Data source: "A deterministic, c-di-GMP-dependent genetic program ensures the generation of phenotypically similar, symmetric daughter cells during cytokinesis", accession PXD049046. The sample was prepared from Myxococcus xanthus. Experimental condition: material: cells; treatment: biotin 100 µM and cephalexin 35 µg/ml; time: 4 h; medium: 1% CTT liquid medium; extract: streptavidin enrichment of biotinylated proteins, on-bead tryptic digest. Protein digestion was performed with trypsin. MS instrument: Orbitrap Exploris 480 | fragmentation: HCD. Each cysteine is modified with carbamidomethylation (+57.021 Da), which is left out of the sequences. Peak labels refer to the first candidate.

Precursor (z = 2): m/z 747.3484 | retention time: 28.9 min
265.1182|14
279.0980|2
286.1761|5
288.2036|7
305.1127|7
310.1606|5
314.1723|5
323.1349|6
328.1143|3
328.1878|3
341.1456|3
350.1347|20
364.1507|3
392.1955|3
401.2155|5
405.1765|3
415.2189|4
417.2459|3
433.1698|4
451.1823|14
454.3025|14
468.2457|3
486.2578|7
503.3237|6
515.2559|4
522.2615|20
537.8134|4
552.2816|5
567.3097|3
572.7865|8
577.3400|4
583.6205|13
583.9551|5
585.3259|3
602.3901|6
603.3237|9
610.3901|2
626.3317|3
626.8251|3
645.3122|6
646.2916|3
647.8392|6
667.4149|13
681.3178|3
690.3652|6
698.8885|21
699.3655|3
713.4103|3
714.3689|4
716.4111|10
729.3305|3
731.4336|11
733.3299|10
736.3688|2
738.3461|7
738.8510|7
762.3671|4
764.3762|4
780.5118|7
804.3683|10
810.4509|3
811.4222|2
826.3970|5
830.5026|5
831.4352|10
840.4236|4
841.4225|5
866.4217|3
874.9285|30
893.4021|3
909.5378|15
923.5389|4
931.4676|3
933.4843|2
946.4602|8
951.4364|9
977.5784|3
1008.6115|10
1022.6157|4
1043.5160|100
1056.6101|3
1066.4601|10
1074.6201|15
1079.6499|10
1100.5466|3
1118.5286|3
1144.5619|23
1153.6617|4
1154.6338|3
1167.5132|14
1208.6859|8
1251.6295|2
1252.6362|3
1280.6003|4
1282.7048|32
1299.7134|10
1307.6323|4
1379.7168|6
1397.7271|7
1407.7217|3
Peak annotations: 288.2036 y2 +LR | 417.2459 y3 +E | 603.3237 y4 +W | 716.4111 y5 +I | 831.4352 y6 +D | 946.4602 y7 +D | 1043.5160 y8 +P | 522.2615 y8++ | 1144.5619 y9 +T | 572.7865 y9++ | 1307.6323 y10 +Y | 350.1347 b3 +DAY | 451.1823 b4 +T | 645.3122 y10-H2O++ | 681.3178 y11-NH3++ | 433.1698 b4-H2O | 738.3461 p-H2O++ | 328.1143 internal-PDD | 738.8510 p-H2O++ isotope
Assignment: DAYTPDDIWELR
Confidence: secure, 99%
Formula: C67H96N16O23
Calculated mass: 1492.6834 Da
Mass error: -0.8 ppm
Backbone bonds with an ion: 9 of 11
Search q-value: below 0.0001
Protein: Cell division protein PomZ (pomZ, Q1DEM0)
Residues: 29-40
Species: Myxococcus xanthus
Precursor neutral mass: 1492.682 Da
Looks chimeric with: TALEAVEIGGVPIPK (2+), giving 286.1761 b3 | 415.2189 b4 | 454.3025 y4 | 486.2578 b5 | 585.3259 b6 | 610.3901 y6 | 667.4149 y7 | 714.3689 b7 | 909.5378 y9 | 1008.6115 y10 | 1079.6499 y11 | 1208.6859 y12